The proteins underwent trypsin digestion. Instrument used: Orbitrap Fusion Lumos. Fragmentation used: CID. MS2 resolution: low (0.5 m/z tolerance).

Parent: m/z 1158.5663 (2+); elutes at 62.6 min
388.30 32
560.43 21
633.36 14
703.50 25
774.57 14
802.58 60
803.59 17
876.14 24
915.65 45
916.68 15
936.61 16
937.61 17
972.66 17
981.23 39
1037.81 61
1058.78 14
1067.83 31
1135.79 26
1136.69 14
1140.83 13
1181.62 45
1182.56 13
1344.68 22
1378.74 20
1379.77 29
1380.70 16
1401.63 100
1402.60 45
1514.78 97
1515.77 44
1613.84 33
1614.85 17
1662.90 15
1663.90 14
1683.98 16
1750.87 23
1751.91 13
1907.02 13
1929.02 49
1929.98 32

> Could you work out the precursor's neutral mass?
2315.118 Da. Working: subtract the proton mass 1.00728 from the m/z, then multiply by 2.

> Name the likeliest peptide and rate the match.
LELPIHVIGYGC[Carbamidomethyl]MAENMPSGK (confidence 99%)

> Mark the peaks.
y4 at 388.30, y6 at 633.36, y11 at 1181.62, y12 at 1344.68, y13 at 1401.63, y14 at 1514.78, y15 at 1613.84, y16 at 1750.87, y16²⁺ at 876.14, y18²⁺ at 981.23, y19²⁺ at 1037.81, b6 at 703.50, b7 at 802.58, b8 at 915.65, b9 at 972.66, b10 at 1135.79, b15 at 1683.98, b17 at 1929.02, a7 at 774.57, b7 iso1 at 803.59, b8 iso1 at 916.68, b10 iso1 at 1136.69, y11 iso1 at 1182.56, y13 iso1 at 1402.60, y14 iso1 at 1515.77, y15 iso1 at 1614.85, y16 iso1 at 1751.91, b17 iso1 at 1929.98

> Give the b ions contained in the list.
b6, b7, b8, b9, b10, b15 and b17.

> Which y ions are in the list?
y4, y6, y11, y12, y13, y14, y15, y16, y18 and y19.